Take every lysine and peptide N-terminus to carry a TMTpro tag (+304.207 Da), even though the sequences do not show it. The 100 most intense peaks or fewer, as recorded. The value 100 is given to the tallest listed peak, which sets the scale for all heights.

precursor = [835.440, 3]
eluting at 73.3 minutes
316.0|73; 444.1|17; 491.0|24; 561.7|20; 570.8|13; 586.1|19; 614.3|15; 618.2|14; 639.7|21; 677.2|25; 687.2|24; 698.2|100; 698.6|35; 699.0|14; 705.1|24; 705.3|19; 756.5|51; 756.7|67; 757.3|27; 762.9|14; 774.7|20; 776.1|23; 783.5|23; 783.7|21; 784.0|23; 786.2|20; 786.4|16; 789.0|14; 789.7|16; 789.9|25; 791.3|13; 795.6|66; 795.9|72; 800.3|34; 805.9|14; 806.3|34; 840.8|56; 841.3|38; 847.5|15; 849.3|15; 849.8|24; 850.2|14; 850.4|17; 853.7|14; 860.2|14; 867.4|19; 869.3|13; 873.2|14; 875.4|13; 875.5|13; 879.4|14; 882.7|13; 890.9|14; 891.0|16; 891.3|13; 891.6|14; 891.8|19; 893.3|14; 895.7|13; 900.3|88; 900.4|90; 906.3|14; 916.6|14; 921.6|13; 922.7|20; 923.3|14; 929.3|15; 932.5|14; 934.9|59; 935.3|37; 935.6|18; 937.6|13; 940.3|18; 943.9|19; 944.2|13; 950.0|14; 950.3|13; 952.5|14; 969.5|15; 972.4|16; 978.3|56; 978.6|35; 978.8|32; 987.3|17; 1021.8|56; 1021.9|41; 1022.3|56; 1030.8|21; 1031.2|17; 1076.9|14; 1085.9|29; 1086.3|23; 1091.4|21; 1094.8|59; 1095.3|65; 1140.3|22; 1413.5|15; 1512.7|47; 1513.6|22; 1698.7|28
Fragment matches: 316.0: y3 +PVT; 444.1: y4 +Q; 618.2: y6 +SS; 705.1: y7 +S; 806.3: y8 +T; 1091.4: y11 +VSV; 940.3: b6; 1140.3: b8 +SL; 1413.5: b11 +SSV; 1512.7: b12 +V; 756.7: b12^2+; 800.3: b13^2+ +S; 1698.7: b14 +V; 849.8: b14^2+; 900.4: b15^2+ +T; 943.9: b16^2+ +S; 987.3: b17^2+ +S; 1030.8: b18^2+ +S; 1095.3: b19^2+ +Q; 687.2: y7-H2O; 923.3: b6-NH3; 698.2: b11-H2O^2+; 791.3: b13-H2O^2+; 840.8: b14-H2O^2+; 891.6: b15-H2O^2+; 934.9: b16-H2O^2+; 978.3: b17-H2O^2+; 1021.9: b18-H2O^2+; 1513.6: b12 isotope
Potential peptides:
#1 QSSGLYSLSSVVSVTSSSQPVT: highly likely, 90%
Molecular formula: C101[13C]7H179N25[15N]2O40; Calculated monoisotopic mass: 2503.2978 Da; Matched intensity: 39%; Cleavages seen: 11 of 21; Observed mass: 2503.298 Da; Peptide ends: one end was not made by the enzyme; Order not fixed by the main ion series: Q1-Y6, S7-L8, S9-V11, P20-T22

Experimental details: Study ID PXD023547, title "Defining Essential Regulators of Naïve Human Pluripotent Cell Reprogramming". The sample originates from Homo sapiens. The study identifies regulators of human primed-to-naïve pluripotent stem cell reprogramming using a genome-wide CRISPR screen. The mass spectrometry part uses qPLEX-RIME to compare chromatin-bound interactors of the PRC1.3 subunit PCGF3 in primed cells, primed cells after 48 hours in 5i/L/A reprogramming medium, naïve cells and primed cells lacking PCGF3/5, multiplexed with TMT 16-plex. The proteins had been digested by trypsin. Note that the data were acquired on Orbitrap Fusion Lumos with CID fragmentation. Fragment masses are of low resolution, good to about 0.5 m/z.